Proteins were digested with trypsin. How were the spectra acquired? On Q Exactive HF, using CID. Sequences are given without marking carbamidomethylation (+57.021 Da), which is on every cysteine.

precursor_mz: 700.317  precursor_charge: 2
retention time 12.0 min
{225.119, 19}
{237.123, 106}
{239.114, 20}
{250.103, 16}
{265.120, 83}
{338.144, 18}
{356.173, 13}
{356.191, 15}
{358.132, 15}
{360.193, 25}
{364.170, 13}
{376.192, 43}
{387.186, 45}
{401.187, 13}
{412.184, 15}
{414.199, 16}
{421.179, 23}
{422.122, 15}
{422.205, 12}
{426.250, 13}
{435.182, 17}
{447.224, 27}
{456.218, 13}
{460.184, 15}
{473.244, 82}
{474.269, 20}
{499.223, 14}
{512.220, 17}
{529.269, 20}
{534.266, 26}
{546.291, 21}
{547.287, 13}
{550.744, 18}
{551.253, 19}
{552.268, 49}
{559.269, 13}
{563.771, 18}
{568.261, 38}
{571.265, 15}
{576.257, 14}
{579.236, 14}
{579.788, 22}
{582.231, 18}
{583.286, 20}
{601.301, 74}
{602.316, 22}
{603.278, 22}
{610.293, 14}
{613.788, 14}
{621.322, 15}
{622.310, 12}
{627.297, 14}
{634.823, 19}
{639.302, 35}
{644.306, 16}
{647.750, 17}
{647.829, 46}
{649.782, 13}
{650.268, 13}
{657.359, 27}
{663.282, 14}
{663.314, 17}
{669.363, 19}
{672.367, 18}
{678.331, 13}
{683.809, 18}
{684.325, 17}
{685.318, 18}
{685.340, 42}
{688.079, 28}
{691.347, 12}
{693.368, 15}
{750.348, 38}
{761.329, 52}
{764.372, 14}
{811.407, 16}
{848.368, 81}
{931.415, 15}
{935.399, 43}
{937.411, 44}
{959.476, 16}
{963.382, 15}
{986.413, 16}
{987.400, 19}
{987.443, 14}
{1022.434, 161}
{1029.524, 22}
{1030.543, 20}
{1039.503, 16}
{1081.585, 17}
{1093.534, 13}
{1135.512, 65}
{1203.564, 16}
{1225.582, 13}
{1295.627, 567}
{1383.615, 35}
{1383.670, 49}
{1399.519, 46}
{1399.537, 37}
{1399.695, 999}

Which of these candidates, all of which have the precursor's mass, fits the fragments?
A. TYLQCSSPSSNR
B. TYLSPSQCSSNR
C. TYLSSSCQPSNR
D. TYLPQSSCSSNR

C. Count the b and y ions that match: 7 for A, 8 for B, 13 for C and 7 for D.

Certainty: 0.99
Annotation: y9 = 1022.434 | a2 = 237.123 | b2 = 265.120 | y4 = 473.244 | y7 = 848.368 | y5 = 601.301 | y10 = 1135.512 | y6 = 761.329 | b5 = 552.268 | y8 = 935.399 | y3 = 376.192 | y10++ = 568.261 | b6 = 639.302 | b4-H2O = 447.224 | b5-H2O = 534.266 | b3-H2O = 360.193 | y5-H2O = 583.286 | y11++ = 649.782 | y4-NH3 = 456.218